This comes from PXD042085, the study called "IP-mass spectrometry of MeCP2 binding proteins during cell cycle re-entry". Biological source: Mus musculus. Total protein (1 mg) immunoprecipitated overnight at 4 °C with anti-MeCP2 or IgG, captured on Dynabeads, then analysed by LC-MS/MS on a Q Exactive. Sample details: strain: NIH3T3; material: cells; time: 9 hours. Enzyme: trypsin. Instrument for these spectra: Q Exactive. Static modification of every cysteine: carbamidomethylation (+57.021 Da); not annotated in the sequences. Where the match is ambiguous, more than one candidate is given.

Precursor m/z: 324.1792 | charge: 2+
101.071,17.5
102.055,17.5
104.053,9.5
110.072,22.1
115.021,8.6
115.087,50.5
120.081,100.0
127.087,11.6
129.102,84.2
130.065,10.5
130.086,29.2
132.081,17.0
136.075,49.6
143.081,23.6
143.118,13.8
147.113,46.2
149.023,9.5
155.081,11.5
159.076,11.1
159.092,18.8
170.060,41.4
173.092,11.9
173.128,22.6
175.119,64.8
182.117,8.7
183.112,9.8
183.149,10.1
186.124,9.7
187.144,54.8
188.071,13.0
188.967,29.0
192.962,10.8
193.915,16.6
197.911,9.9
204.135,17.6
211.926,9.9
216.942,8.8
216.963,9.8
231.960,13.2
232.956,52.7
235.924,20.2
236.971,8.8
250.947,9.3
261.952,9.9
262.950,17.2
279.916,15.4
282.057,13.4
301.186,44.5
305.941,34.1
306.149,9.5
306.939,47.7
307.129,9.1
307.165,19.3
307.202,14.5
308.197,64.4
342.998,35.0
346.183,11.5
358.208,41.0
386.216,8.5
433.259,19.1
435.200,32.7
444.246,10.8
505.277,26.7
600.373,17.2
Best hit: AAFGPGK, fairly confident
Modifications: none
Error: -0.0 ppm
Share of listed intensity explained: 31%
Bonds covered: 5 of 6
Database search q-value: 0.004
Source protein: Galectin-3-binding protein (Lgals3bp, Q07797)
Residues: 77-83
Observed mass: 646.344 Da
Fragment matches:
a2+ 115.087
imm. F 120.081
y1-H2O+ 129.102
y1-NH3+ 130.086
b2+ 143.081
y1+ 147.113
y2-H2O+ 186.124
y2+ 204.135
y3+ 301.186
y4+ 358.208
y5+ 505.277